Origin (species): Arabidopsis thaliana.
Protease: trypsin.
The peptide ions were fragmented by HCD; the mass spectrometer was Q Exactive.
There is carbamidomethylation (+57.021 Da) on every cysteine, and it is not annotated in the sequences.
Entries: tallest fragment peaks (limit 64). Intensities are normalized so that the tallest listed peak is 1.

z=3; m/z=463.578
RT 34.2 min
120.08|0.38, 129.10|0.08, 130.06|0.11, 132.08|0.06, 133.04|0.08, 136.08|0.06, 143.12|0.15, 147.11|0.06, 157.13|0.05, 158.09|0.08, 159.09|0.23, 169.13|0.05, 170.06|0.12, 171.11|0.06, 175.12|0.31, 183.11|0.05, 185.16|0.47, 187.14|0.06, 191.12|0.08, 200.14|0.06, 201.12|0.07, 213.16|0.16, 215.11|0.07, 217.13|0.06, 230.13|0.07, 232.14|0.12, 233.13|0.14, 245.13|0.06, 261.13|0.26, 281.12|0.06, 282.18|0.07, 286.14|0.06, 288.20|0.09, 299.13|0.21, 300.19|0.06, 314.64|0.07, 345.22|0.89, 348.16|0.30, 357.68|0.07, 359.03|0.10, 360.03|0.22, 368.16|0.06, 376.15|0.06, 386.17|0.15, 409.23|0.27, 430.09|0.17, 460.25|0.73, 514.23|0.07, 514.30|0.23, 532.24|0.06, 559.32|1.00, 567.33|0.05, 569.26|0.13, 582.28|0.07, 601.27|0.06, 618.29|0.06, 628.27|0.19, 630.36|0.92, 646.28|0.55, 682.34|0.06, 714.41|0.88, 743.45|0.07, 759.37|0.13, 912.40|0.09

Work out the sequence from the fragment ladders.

Precursor: m/z 463.578; charge: 3+; neutral mass: 1387.712 Da.

The y ladder begins at 19.018 (water plus a proton) and is read from the C-terminus:
y1 175.12: +156.10 = R
y2 232.14: +57.02 = G
y3 345.22: +113.08 = L/I
y4 460.25: +115.03 = D
y5 559.32: +99.07 = V
y6 630.36: +71.04 = A
The gap from the last y ion to the whole peptide (MH+) is 758.36, which corresponds to residues not identified by this step

b ions in order from the N-terminus, measured from a proton (1.007):
b2 261.13: +260.12 = a gap (could be L/I + M(+15.99), or P + Y, in either order)
b3 348.16: +87.03 = S
b5 532.24: +184.08 = a gap (could be P + S, in either order)
b6 646.28: +114.04 = N
b7 759.37: +113.09 = L/I

That gives {260.12}S{184.08}NLAVDLGR; these steps do not settle the rest. L is written for L/I.

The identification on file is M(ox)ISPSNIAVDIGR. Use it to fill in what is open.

The gap of 260.12 is M(ox)I, calculated 260.119.
The gap of 184.08 is PS, calculated 184.085.
Peptide mass: 1387.713 Da (calculated).

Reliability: 99%
Annotation: y5 (559.32), y6 (630.36), y3 (345.22), y4 (460.25), b6 (646.28), y1 (175.12), b3 (348.16), b2 (261.13), PSN internal (299.13), b6-H2O (628.27), AV-CO internal (143.12), SPSN internal (386.17), a2 (233.13), b7 (759.37), y2 (232.14), y1-NH3 (158.09), b6-CH4SO (582.28), b5-H2O (514.23), y2-NH3 (215.11), IS internal (201.12), AV internal (171.11), a6 (618.29), AVD internal (286.14), PSN-H2O internal (281.12), b5 (532.24), IS-H2O internal (183.11)